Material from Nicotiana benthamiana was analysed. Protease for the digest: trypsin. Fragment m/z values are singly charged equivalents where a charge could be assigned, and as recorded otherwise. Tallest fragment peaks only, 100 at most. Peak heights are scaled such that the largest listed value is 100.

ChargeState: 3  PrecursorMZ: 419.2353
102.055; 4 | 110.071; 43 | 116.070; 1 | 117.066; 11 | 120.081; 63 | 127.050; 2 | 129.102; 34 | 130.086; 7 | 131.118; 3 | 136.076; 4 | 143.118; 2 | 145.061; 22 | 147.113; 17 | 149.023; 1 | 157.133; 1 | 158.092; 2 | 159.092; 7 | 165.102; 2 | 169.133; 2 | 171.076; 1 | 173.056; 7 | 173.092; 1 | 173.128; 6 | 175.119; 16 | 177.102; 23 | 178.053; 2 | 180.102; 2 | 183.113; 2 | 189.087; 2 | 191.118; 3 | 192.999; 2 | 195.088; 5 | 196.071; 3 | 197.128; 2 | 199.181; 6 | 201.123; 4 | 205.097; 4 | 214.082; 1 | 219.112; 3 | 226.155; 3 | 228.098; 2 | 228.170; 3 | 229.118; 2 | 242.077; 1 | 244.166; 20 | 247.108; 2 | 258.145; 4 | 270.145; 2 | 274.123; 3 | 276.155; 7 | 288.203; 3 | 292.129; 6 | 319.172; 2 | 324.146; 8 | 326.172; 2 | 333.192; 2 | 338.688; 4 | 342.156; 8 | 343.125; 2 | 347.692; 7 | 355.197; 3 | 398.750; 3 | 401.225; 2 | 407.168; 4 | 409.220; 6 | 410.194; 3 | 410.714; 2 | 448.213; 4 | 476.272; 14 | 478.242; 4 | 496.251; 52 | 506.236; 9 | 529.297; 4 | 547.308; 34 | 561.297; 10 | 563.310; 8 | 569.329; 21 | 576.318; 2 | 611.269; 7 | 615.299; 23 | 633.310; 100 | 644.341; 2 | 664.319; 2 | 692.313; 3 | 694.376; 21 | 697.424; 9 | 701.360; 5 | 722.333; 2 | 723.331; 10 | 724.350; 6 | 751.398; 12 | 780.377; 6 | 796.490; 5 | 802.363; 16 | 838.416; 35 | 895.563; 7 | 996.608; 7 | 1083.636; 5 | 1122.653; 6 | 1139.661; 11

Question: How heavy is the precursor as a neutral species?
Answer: 1254.684 Da = 3 × (m/z − 1.00728).

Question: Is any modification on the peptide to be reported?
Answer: The answer is no.

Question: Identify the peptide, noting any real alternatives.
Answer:
  DGSTVVKPVEPK (confidence 0.99)

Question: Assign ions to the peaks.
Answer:
102.055	immonium E
129.102	y1-H2O
130.086	y1-NH3
145.061	a2
147.113	y1
173.056	b2
226.155	y2-H2O
242.077	b3-H2O
244.166	y2
343.125	b4-H2O
355.197	y3-H2O
398.750	y7++
569.329	y5
697.424	y6
796.490	y7
895.563	y8
996.608	y9
1083.636	y10
1122.653	y11-H2O

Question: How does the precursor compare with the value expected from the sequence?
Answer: m/z calculated: 419.2346. Resulting error: +1.7 ppm.